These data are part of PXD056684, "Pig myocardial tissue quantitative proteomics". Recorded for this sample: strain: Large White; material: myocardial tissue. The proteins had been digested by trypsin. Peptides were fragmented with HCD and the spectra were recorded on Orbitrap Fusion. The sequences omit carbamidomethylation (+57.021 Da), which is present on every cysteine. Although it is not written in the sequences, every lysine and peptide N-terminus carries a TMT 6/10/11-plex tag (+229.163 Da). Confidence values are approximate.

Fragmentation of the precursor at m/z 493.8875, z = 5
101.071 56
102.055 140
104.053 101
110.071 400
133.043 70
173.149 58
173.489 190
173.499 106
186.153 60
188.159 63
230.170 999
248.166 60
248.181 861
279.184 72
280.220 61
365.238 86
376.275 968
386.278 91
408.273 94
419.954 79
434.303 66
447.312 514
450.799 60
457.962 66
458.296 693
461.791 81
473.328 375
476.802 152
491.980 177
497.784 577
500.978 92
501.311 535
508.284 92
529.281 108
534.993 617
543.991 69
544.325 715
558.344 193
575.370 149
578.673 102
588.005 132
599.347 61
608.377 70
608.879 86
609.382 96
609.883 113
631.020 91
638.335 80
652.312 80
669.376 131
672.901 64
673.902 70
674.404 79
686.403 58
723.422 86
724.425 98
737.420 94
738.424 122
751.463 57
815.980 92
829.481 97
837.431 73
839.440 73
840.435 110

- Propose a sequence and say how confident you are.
  KLAEKDEEMEQAK
Assignment confidence: almost certain

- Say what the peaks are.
    376.275 y1
  447.312 y2
  575.370 y3
  386.278 b3²⁺
  450.799 b4²⁺
  419.954 b5³⁺
  458.296 b6³⁺
  751.463 b7²⁺
  501.311 b7³⁺
  815.980 b8²⁺
  544.325 b8³⁺
  588.005 b9³⁺
  631.020 b10³⁺
  558.344 y3-NH3
  686.403 y4-H2O
  101.071 Imm-Q
  102.055 Imm-E
  104.053 Imm-M
  230.170 whole tag

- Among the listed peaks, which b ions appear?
  b3, b4, b5, b6, b7, b8, b9 and b10.

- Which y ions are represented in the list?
  y1, y2 and y3.

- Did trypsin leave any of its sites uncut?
  The chain stayed uncut after K1 and K5, which makes 2.

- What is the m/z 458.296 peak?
  The annotation at m/z 458.296 is b6³⁺, which stands for the first 6 residues (KLAEKD), charge 3+.